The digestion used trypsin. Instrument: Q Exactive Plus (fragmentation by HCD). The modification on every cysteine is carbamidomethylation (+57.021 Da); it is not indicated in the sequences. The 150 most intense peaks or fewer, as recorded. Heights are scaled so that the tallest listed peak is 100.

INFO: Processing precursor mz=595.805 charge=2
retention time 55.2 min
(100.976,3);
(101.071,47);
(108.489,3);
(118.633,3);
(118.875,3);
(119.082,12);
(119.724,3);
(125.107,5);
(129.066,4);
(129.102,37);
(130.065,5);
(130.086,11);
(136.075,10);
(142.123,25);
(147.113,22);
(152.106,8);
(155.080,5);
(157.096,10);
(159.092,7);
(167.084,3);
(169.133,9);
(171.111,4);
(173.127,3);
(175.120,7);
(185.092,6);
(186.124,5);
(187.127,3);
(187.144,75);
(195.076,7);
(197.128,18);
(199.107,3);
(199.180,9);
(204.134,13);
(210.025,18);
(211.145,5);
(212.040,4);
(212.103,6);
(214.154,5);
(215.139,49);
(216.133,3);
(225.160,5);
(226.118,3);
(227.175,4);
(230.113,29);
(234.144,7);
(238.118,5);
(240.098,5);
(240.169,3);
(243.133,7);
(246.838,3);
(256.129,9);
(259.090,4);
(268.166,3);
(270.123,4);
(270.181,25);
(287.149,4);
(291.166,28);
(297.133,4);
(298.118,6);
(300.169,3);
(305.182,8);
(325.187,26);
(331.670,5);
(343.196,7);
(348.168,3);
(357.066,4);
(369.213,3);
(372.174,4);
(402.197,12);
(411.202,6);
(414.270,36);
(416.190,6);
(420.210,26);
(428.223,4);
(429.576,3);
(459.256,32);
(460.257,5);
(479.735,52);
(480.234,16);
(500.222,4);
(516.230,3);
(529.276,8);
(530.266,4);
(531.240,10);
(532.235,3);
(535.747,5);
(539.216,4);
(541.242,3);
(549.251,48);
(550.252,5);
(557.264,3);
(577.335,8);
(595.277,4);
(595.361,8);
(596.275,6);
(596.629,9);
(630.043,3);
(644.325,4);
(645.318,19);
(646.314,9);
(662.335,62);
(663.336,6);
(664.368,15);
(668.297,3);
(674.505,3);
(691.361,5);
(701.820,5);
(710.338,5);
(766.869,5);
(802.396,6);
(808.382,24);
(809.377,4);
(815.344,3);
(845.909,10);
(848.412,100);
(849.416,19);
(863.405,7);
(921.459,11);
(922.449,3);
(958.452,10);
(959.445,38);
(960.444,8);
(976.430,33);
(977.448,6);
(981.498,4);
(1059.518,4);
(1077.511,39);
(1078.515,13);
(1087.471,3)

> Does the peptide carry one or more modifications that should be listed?
No, none to report.

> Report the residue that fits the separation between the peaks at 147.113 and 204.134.
gap=57.021; residue=glycine (G); residue mass=57.021

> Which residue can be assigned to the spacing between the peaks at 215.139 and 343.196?
gap=128.057; residue=glutamine (Q); residue mass=128.059

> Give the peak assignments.
147.113 = y(1), 204.134 = y(2), 291.166 = y(3), 420.210 = y(4), 549.251 = y(5), 662.335 = y(6), 331.670 = y(6)^2+, 848.412 = y(7), 1077.511 = y(9), 215.139 = b(2), 343.196 = b(3), 529.276 = b(4), 129.102 = y(1)-18, 130.086 = y(1)-17, 186.124 = y(2)-18, 402.197 = y(4)-18, 531.240 = y(5)-18, 644.325 = y(6)-18, 958.452 = y(8)-18, 959.445 = y(8)-17, 479.735 = y(8)-18^2+, 1059.518 = y(9)-18, 197.128 = b(2)-18, 325.187 = b(3)-18, 187.144 = a(2), 212.103 = internal-TQ-18, 230.113 = internal-TQ, 243.133 = internal-LE, 259.090 = internal-EE, 300.169 = internal-WL, 372.174 = internal-LEE, 416.190 = internal-TQW, 101.071 = immonium Q, 159.092 = immonium W, 480.234 = y(8)-18^2+ 13C, 550.252 = y(5) 13C, 663.336 = y(6) 13C, 849.416 = y(7) 13C, 960.444 = y(8)-17 13C, 1078.515 = y(9) 13C

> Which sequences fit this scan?
ITQWLEESGK
Reliability: very high
Probable co-eluting peptide: GVILYGEPGTGK/2 at m/z 595.82, with 157.096 = b(2), 270.181 = b(3), 305.182 = y(3), 459.256 = y(5), 645.318 = y(7), 808.382 = y(8)